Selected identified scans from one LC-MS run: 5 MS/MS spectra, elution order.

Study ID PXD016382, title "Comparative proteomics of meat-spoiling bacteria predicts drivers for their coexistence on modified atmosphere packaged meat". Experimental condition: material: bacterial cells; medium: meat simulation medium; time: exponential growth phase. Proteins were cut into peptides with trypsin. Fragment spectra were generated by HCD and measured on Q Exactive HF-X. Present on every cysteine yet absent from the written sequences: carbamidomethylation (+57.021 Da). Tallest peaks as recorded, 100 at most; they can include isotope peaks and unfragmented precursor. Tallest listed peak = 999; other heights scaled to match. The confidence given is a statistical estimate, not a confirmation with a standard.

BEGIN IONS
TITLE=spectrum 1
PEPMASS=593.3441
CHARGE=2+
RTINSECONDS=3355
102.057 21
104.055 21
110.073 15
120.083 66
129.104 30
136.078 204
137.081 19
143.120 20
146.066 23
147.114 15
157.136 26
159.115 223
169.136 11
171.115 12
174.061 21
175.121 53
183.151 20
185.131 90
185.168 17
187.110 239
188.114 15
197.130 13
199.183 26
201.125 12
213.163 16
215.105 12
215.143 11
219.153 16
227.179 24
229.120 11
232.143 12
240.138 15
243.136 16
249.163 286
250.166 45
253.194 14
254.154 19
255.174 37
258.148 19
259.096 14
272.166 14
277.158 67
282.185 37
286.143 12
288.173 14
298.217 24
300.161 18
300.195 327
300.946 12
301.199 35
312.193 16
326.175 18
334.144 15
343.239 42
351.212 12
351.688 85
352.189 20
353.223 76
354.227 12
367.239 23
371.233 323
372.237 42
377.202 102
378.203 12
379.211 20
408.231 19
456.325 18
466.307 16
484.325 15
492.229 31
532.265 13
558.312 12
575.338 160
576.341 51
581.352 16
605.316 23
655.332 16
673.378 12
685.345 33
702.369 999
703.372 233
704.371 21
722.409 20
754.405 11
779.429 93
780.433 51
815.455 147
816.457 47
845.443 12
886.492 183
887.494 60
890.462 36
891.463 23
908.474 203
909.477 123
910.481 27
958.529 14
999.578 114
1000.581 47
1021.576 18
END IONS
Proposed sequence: SVLAIPIDMAR (prob. 99%)
Precursor error: +12.6 ppm
Protein match: P-type Ca(2+) transporter (RAK27_13130, A0AAW9K151)
Species: Carnobacterium maltaromaticum
Termini: one end was not made by the enzyme
Fragment annotation: {"175.12": "y1", "377.20": "y3", "492.23": "y4", "605.32": "y5", "702.37": "y6", "351.69": "y6++", "815.46": "y7", "408.23": "y7++", "886.49": "y8", "999.58": "y9", "187.11": "b2", "300.20": "b3", "371.23": "b4", "685.35": "y6-NH3", "282.19": "b3-H2O", "353.22": "b4-H2O", "466.31": "b5-H2O", "159.12": "a2", "343.24": "a4", "157.14": "internal-LA-CO", "185.13": "internal-LA", "185.17": "internal-VL-CO", "201.13": "internal-ID-CO", "213.16": "internal-VL", "229.12": "internal-ID", "298.22": "internal-LAI", "326.18": "internal-PID", "104.06": "imm M", "188.11": "b2 iso1", "301.20": "b3 iso1", "352.19": "y6++ iso1", "354.23": "b4-H2O iso1", "372.24": "b4 iso1", "378.20": "y3 iso1", "703.37": "y6 iso1", "704.37": "y6 iso2", "816.46": "y7 iso1", "887.49": "y8 iso1", "1000.58": "y9 iso1"}

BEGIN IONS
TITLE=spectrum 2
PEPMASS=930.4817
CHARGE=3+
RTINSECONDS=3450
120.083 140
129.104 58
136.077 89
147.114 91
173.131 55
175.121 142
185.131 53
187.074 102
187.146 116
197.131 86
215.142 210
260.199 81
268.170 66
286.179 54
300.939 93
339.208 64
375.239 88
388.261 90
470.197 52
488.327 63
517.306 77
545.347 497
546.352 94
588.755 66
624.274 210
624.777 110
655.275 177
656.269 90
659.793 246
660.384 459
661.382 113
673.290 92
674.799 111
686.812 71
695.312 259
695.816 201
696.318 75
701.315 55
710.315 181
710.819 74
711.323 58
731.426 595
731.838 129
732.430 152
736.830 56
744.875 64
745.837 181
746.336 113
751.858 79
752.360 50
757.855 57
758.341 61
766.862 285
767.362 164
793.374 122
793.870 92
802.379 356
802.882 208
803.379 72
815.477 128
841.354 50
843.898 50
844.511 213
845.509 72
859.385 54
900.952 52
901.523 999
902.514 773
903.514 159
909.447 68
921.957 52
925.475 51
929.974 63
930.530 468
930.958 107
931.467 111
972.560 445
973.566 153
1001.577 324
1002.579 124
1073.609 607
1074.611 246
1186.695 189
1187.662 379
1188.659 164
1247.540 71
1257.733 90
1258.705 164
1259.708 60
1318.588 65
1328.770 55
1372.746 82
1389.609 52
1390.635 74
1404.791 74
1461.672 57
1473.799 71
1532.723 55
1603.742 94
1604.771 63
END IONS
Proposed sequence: ITPAYNHGAGCTFAAAITAGLAN(deam)GLTVR (prob. 90%)
Precursor error: +9.5 ppm
Protein match: pyridoxal kinase (pdxK, A0AAW9K2D8)
Species: Carnobacterium maltaromaticum
Fragment annotation: {"175.12": "y1", "375.24": "y3", "488.33": "y4", "545.35": "y5", "901.52": "y9", "972.56": "y10", "1073.61": "y11", "1186.70": "y12", "1257.73": "y13", "1328.77": "y14", "215.14": "b2", "1390.64": "b13", "1461.67": "b14", "1532.72": "b15", "766.86": "b15++", "1603.74": "b16", "802.38": "b16++", "909.45": "b18++", "197.13": "b2-H2O", "686.81": "b13-H2O++", "757.86": "b15-H2O++", "758.34": "b15-NH3++", "793.37": "b16-H2O++", "187.15": "a2", "185.13": "internal-AI", "187.07": "internal-AN(deam)", "268.17": "internal-AIT-H2O", "286.18": "internal-AIT", "120.08": "imm F", "136.08": "imm Y", "546.35": "y5 iso1", "767.36": "b15++ iso1", "793.87": "b16-H2O++ iso1", "802.88": "b16++ iso1", "803.38": "b16++ iso2", "973.57": "y10 iso1", "1074.61": "y11 iso1"}

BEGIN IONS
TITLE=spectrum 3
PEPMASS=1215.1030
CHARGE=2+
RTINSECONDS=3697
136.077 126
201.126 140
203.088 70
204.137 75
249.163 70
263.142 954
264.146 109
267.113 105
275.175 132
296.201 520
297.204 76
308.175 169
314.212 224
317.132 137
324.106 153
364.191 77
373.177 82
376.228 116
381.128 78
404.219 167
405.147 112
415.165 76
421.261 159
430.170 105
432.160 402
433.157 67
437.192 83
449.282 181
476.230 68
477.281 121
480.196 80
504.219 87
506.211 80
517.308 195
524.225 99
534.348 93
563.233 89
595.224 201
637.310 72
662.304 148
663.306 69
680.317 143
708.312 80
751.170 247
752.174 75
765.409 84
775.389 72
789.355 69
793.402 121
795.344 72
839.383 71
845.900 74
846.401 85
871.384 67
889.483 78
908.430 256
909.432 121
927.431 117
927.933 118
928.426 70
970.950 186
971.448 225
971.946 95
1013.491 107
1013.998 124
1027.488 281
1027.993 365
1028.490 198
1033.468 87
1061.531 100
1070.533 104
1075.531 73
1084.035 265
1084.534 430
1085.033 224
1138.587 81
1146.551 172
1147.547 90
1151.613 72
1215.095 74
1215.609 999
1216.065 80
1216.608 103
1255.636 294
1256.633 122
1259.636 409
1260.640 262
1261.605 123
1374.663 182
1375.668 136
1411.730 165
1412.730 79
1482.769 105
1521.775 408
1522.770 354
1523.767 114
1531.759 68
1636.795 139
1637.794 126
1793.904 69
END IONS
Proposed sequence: ISLYCGVDPTGDSMHIGHLIPF (prob. 99%)
Precursor error: +14.8 ppm
Termini: one end was not made by the enzyme
Fragment annotation: {"263.14": "y2", "376.23": "y3", "1151.61": "y10", "1521.78": "y14", "1636.80": "y15", "201.13": "b2", "314.21": "b3", "477.28": "b4", "637.31": "b5", "793.40": "b7", "908.43": "b8", "970.95": "b18++", "1027.49": "b19++", "1084.04": "b20++", "296.20": "b3-H2O", "775.39": "b7-H2O", "449.28": "a4", "765.41": "a7", "1215.10": "p++", "308.18": "internal-HIG", "317.13": "internal-CGV", "364.19": "internal-SLY", "381.13": "internal-YCG", "421.26": "internal-IGHL", "432.16": "internal-CGVD", "437.19": "internal-LYC", "480.20": "internal-YCGV", "524.23": "internal-SLYC", "136.08": "imm Y", "264.15": "y2 iso1", "297.20": "b3-H2O iso1", "909.43": "b8 iso1", "971.45": "b18++ iso1", "971.95": "b18++ iso2", "1027.99": "b19++ iso1", "1028.49": "b19++ iso2", "1084.53": "b20++ iso1", "1085.03": "b20++ iso2", "1522.77": "y14 iso1", "1523.77": "y14 iso2", "1637.79": "y15 iso1"}

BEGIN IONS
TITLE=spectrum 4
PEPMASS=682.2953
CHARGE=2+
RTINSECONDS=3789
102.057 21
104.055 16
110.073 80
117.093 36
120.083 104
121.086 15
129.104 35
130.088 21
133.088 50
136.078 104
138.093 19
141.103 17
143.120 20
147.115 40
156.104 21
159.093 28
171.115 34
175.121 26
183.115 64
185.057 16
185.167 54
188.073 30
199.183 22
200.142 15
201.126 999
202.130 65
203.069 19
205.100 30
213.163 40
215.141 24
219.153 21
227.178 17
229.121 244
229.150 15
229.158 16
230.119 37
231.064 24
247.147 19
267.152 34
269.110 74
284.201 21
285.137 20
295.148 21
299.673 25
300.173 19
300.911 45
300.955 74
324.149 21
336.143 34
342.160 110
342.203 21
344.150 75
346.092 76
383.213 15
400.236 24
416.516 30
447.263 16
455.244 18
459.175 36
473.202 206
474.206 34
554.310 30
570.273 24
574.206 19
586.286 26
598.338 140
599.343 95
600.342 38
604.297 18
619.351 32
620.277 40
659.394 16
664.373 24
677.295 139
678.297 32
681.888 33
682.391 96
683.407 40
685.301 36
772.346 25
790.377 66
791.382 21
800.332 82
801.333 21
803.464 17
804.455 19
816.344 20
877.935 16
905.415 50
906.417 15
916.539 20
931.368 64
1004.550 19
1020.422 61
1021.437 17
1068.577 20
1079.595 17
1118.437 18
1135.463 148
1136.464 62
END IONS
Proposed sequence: DLDDDLGFHMW (prob. 99%)
Precursor error: +15.4 ppm
Protein match: Aspartate-semialdehyde dehydrogenase (asd, A0AAW9JXM8)
Species: Carnobacterium maltaromaticum
Termini: one end was not made by the enzyme
Fragment annotation: {"205.10": "y1", "336.14": "y2", "473.20": "y3", "620.28": "y4", "677.30": "y5", "790.38": "y6", "905.42": "y7", "1135.46": "y9", "229.12": "b2", "344.15": "b3", "459.18": "b4", "574.21": "b5", "201.13": "a2", "143.12": "internal-LG-CO", "171.12": "internal-LG", "203.07": "internal-DD-CO", "231.06": "internal-DD", "269.11": "internal-HM", "285.14": "internal-FH", "342.16": "internal-GFH", "346.09": "internal-DDD", "455.24": "internal-LGFH", "104.06": "imm M", "110.07": "imm H", "120.08": "imm F", "159.09": "imm W", "121.09": "imm F iso1", "202.13": "a2 iso1", "474.21": "y3 iso1", "678.30": "y5 iso1", "791.38": "y6 iso1", "906.42": "y7 iso1", "1136.46": "y9 iso1"}

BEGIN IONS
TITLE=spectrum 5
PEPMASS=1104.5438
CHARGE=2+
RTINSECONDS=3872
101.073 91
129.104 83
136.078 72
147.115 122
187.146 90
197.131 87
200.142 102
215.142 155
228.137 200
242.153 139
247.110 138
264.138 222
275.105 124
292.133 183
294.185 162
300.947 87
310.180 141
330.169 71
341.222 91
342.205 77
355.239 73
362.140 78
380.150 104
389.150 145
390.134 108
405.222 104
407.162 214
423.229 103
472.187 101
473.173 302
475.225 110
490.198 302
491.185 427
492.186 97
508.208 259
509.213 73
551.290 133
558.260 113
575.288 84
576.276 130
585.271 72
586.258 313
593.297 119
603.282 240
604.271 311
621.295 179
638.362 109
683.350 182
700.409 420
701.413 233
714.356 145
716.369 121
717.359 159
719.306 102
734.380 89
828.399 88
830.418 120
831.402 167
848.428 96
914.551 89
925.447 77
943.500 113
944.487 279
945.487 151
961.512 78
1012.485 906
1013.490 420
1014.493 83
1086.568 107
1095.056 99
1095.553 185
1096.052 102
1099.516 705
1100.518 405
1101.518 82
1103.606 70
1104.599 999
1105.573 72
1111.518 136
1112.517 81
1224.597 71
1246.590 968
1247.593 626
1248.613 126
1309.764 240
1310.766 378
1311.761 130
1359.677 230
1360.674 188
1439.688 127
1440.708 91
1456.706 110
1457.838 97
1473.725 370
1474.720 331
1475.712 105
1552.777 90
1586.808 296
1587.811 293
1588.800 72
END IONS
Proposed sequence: QYDTILNIFSPSNYQEFK selected as M+1 (prob. 90%)
Fragment annotation: {"147.12": "y1", "294.19": "y2", "423.23": "y3", "551.29": "y4", "714.36": "y5", "828.40": "y6", "1012.49": "y8", "1099.52": "y9", "1246.59": "y10", "1359.68": "y11", "1473.73": "y12", "1586.81": "y13", "292.13": "b2", "407.16": "b3", "508.21": "b4", "621.30": "b5", "734.38": "b6", "848.43": "b7", "961.51": "b8", "129.10": "y1-H2O", "405.22": "y3-H2O", "1456.71": "y12-NH3", "275.11": "b2-NH3", "389.15": "b3-H2O", "390.13": "b3-NH3", "490.20": "b4-H2O", "491.19": "b4-NH3", "603.28": "b5-H2O", "604.27": "b5-NH3", "716.37": "b6-H2O", "717.36": "b6-NH3", "830.42": "b7-H2O", "831.40": "b7-NH3", "943.50": "b8-H2O", "944.49": "b8-NH3", "101.07": "a1", "264.14": "a2", "593.30": "a5", "1095.06": "p-H2O++", "187.15": "internal-TI-CO", "197.13": "internal-TI-H2O", "200.14": "internal-LN-CO", "215.14": "internal-TI", "228.14": "internal-LN", "330.17": "internal-DTI", "341.22": "internal-ILN", "362.14": "internal-YDT-H2O", "380.15": "internal-YDT", "719.31": "internal-PSNYQE", "136.08": "imm Y", "492.19": "b4-NH3 iso1", "509.21": "b4 iso1", "945.49": "b8-NH3 iso1", "1013.49": "y8 iso1", "1014.49": "y8 iso2", "1095.55": "p-H2O++ iso1", "1096.05": "p-H2O++ iso2", "1100.52": "y9 iso1", "1101.52": "y9 iso2", "1247.59": "y10 iso1", "1360.67": "y11 iso1", "1474.72": "y12 iso1", "1475.71": "y12 iso2", "1587.81": "y13 iso1"}